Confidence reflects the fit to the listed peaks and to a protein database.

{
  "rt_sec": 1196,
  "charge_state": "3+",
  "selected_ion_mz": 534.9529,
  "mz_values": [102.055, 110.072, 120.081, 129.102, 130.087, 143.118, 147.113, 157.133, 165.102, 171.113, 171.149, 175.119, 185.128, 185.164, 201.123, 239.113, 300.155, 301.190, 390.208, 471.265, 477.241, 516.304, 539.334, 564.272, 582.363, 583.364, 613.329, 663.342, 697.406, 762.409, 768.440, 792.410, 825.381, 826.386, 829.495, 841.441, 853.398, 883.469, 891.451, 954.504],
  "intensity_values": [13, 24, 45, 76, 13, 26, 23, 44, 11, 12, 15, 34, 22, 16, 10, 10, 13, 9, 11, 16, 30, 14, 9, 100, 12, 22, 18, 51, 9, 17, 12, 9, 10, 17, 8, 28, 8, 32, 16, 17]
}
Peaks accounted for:
175.12  y1
390.21  y3
477.24  y4
564.27  y5
663.34  y6
762.41  y7
891.45  y8
613.33  b6
841.44  b8
300.16  int. AVE
102.06  Imm-E
Candidates: {"VDKAQAVEVVSSSQR": "secure, 99%"}
Theoretical neutral mass: 1601.8373 Da
Precursor mass error: -0.3 ppm
Bond coverage: 8 of 14
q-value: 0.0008
Protein: PsbP C-terminal domain-containing protein (PCOR1329_LOCUS35069, A0ABN9T358)
Neutral mass: 1601.837 Da
Stretches of unproven order: V1-A6, S13-Q14

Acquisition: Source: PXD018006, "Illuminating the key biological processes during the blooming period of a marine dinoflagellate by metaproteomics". Sample species: Prorocentrum donghaiense. The sample: material: cells (field phytoplankton); setting: coastal sea, dinoflagellate bloom area; extract: tryptic peptides, high-pH reversed-phase fraction. Proteins were cut into peptides with trypsin. MS2 spectra: HCD, acquired on Q Exactive HF.